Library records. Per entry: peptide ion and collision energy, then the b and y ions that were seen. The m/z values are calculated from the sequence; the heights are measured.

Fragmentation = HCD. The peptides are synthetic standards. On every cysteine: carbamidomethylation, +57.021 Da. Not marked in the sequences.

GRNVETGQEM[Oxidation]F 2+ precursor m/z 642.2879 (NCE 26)
166.086; 14% "y1"
214.130; 4% "b2"
313.122; 84% "y2"
328.173; 5% "b3"
421.709; 9% "b8++"
427.241; 34% "b4"
442.164; 29% "y3"
486.231; 63% "b9++"
556.284; 100% "b5"
559.748; 76% "b10++"
570.223; 6% "y4"
627.244; 19% "y5"
657.331; 66% "b6"
714.353; 23% "b7"
728.292; 34% "y6"
842.411; 88% "b8"
857.335; 7% "y7"
956.403; 1% "y8"
971.454; 96% "b9"
1070.446; 1% "y9"
1118.490; 15% "b10"

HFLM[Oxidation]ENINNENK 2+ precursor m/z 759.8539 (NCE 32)
147.113; 11% "y1"
261.156; 38% "y2"
285.135; 100% "b2"
390.198; 6% "y3"
394.673; 5% "b6++"
398.219; 18% "b3"
451.215; 2% "b7++"
504.241; 12% "y4"
545.254; 12% "b4"
565.258; 6% "b9++"
618.284; 26% "y5"
629.780; 2% "b10++"
674.297; 8% "b5"
691.324; 2% "y11++"
731.368; 7% "y6"
788.340; 21% "b6"
845.411; 14% "y7"
901.424; 21% "b7"
974.454; 15% "y8"
1015.467; 13% "b8"
1121.489; 12% "y9"
1129.510; 7% "b9"
1234.573; 27% "y10"
1258.552; 8% "b10"
1381.642; 11% "y11"

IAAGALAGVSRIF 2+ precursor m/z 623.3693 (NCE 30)
166.086; 4% "y1"
185.128; 44% "b2"
256.166; 53% "b3"
279.170; 6% "y2"
313.187; 19% "b4"
384.224; 42% "b5"
435.271; 4% "y3"
497.308; 16% "b6"
522.303; 28% "y4"
531.309; 2% "y11++"
568.345; 5% "b7"
621.372; 13% "y5"
625.367; 2% "b8"
678.393; 100% "y6"
749.430; 99% "y7"
862.515; 21% "y8"
967.568; 7% "b11"
990.573; 32% "y10"
1061.610; 40% "y11"

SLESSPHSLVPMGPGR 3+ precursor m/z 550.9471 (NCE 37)
175.119; 14% "y1"
201.123; 29% "b2"
232.140; 2% "y2"
307.658; 18% "y6++"
329.193; 5% "y3"
330.166; 4% "b3"
386.215; 24% "y4"
517.255; 19% "y5"
525.779; 9% "y10++"
574.306; 12% "y11++"
614.308; 100% "y6"
617.822; 3% "y12++"
661.338; 3% "y13++"
710.350; 2% "b14++"
713.376; 24% "y7"
725.859; 7% "y14++"
738.342; 7% "b7"
825.374; 3% "b8"
826.460; 20% "y8"
913.492; 44% "y9"
938.458; 3% "b9"
1050.551; 13% "y10"
1147.604; 6% "y11"

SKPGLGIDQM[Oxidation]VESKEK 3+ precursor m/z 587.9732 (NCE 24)
216.134; 20% "b2"
620.325; 2% "y5"
640.314; 2% "y11++"
719.393; 2% "y6"
725.366; 3% "y13++"
768.425; 1% "b8"
773.893; 100% "y14++"

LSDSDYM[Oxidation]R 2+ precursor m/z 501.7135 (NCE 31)
175.119; 10% "y1"
201.123; 39% "b2"
316.150; 5% "b3"
322.154; 4% "y2"
344.142; 2% "y5++"
485.218; 30% "y3"
518.209; 1% "b5"
600.245; 17% "y4"
687.277; 49% "y5"
802.304; 80% "y6"
889.336; 100% "y7"

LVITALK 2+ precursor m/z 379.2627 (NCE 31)
147.113; 39% "y1"
213.160; 41% "b2"
260.197; 48% "y2"
331.234; 39% "y3"
432.282; 55% "y4"
498.329; 2% "b5"
545.366; 100% "y5"
644.434; 26% "y6"

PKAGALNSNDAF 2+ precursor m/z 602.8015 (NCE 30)
166.086; 74% "y1"
226.155; 15% "b2"
237.123; 27% "y2"
297.192; 5% "b3"
354.214; 4% "b4"
425.251; 13% "b5"
427.230; 10% "b9++"
484.743; 100% "b10++"
520.262; 27% "b11++"
538.335; 19% "b6"
652.378; 17% "b7"
739.410; 10% "b8"
853.453; 13% "b9"
968.480; 31% "b10"
1039.517; 36% "b11"

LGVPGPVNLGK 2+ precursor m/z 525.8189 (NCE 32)
147.113; 1% "y1"
171.113; 11% "b2"
204.134; 3% "y2"
270.181; 6% "b3"
314.195; 7% "y6++"
317.218; 1% "y3"
391.232; 100% "y8++"
431.261; 6% "y4"
440.766; 3% "y9++"
530.330; 1% "y5"
627.382; 15% "y6"
684.404; 21% "y7"
781.457; 80% "y8"
937.547; 2% "y10"

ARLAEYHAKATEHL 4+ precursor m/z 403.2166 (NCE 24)
132.102; 19% "y1"
171.118; 1% "b3++"
206.637; 1% "b4++"
228.146; 12% "b2"
250.129; 2% "y4++"
269.161; 10% "y2"
271.158; 5% "b5++"
285.648; 3% "y5++"
302.831; 17% "y8+++"
341.230; 26% "b3"
349.695; 2% "y6++"
357.186; 65% "y9+++"
371.205; 9% "b10+++"
385.214; 26% "y7++"
398.203; 9% "y3"
400.200; 1% "y10+++"
404.888; 2% "b11+++"
412.267; 36% "b4"
421.219; 17% "b7++"
423.879; 2% "y11+++"
447.902; 1% "b12+++"
453.743; 63% "y8++"
456.738; 9% "b8++"
461.574; 1% "y12+++"
493.588; 100% "b13+++"
499.251; 20% "y4"
513.607; 5% "y13+++"
520.785; 13% "b9++"
535.275; 33% "y9++"
541.309; 75% "b5"
556.304; 3% "b10++"
570.288; 12% "y5"
599.796; 21% "y10++"
635.315; 7% "y11++"
671.349; 6% "b12++"
698.383; 4% "y6"
704.373; 19% "b6"
769.420; 6% "y7"
841.432; 1% "b7"

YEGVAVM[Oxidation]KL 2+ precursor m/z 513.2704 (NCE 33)
132.102; 12% "y1"
260.197; 48% "y2"
289.173; 3% "y5++"
293.113; 100% "b2"
350.135; 63% "b3"
407.232; 73% "y3"
449.203; 3% "b4"
506.301; 33% "y4"
520.240; 3% "b5"
577.338; 64% "y5"
619.309; 2% "b6"
676.406; 10% "y6"
733.428; 93% "y7"
862.470; 23% "y8"

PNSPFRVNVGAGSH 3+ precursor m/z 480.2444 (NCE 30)
156.077; 80% "y1"
212.103; 58% "b2"
243.109; 16% "y2"
299.135; 25% "b3"
300.130; 19% "y3"
371.167; 11% "y4"
428.189; 32% "y5"
456.738; 6% "b8++"
527.257; 7% "y6"
570.799; 76% "y11++"
614.315; 100% "y12++"
641.300; 8% "y7"
671.337; 93% "y13++"
1043.538; 4% "y10"

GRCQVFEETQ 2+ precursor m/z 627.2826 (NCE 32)
147.076; 100% "y1"
214.130; 3% "b2"
248.124; 73% "y2"
374.160; 4% "b3"
377.167; 3% "y3"
439.203; 5% "b7++"
502.219; 17% "b4"
554.248; 4% "b9++"
601.287; 49% "b5"
748.356; 52% "b6"
877.398; 80% "b7"
1006.441; 90% "b8"
1107.489; 23% "b9"

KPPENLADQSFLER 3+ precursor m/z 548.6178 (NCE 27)
175.119; 16% "y1"
209.126; 2% "y3++"
226.155; 10% "b2"
282.661; 11% "y4++"
283.650; 6% "b5++"
304.162; 27% "y2"
340.192; 37% "b6++"
375.711; 16% "b7++"
390.206; 7% "y6++"
417.246; 68% "y3"
433.224; 24% "b8++"
447.719; 5% "y7++"
452.250; 6% "b4"
483.238; 3% "y8++"
497.254; 7% "b9++"
539.780; 1% "y9++"
540.770; 11% "b10++"
564.314; 75% "y4"
566.293; 51% "b5"
651.346; 100% "y5"
679.377; 67% "b6"
709.849; 2% "y12++"
750.414; 35% "b7"
758.376; 2% "y13++"
779.405; 25% "y6"
865.441; 24% "b8"
894.432; 49% "y7"
965.469; 9% "y8"
993.500; 7% "b9"
1080.532; 5% "b10"